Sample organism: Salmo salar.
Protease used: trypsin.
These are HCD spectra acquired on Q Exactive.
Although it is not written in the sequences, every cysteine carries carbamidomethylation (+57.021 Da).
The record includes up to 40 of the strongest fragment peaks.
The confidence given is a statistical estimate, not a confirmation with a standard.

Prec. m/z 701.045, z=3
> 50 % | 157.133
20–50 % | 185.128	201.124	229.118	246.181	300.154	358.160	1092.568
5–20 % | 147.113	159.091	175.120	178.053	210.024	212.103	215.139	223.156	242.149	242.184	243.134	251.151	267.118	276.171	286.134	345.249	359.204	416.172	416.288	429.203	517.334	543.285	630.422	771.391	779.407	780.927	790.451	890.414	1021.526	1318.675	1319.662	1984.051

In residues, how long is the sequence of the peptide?
The peptide has 19 residues.

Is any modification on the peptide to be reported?
Nope.

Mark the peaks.
147.113 [y1]; 246.181 [y2]; 345.249 [y3]; 416.288 [y4]; 517.334 [y5]; 630.422 [y6]; 790.451 [y7]; 1318.675 [y12]; 185.128 [b2]; 300.154 [b3]; 157.133 [a2]; 201.124 [int. ID-CO]; 215.139 [int. LT]; 229.118 [int. ID]; 242.184 [int. LK]; 243.134 [int. LE]; 358.160 [int. DLE]

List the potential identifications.
AIDLELKGDIENCLTAVVK
Conf.: very strong, 99%

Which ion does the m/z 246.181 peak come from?
The peak at m/z 246.181 is the ion y2, which here means the last 2 residues (VK), charge 1+.